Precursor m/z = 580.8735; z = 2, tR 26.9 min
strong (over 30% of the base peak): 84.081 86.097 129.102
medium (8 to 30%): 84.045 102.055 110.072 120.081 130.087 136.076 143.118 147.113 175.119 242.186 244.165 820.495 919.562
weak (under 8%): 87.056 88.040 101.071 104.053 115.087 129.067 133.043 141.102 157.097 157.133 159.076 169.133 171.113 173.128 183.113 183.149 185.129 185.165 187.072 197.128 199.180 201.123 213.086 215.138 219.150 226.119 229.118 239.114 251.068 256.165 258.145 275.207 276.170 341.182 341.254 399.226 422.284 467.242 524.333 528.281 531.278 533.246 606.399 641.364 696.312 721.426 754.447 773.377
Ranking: {"LKVVDLAFKK": 0.99}
Mods: none | Molecular formula: C56H97N13O13 | Theoretical neutral mass: 1159.7329 Da | Mass error: -0.4 ppm | Share of listed intensity explained: 59% | Measured neutral mass: 1159.732 Da
Peak identities: [(147.113, "y1"), (275.207, "y2"), (606.399, "y5"), (721.426, "y6"), (820.495, "y7"), (919.562, "y8"), (524.333, "y9^2"), (242.186, "b2"), (341.254, "b3"), (129.102, "y1-H2O"), (130.087, "y1-NH3"), (399.226, "internal VDLA"), (84.081, "imm K-NH3"), (86.097, "imm L/I"), (88.040, "imm D"), (120.081, "imm F")]

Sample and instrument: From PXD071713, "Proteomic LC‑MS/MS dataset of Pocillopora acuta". organism=Pocillopora acuta. Experimental condition: material: whole larvae (pool of 10); time: planula larva. Enzymatic digestion was performed using trypsin. Spectra from Q Exactive HF, fragmentation method HCD.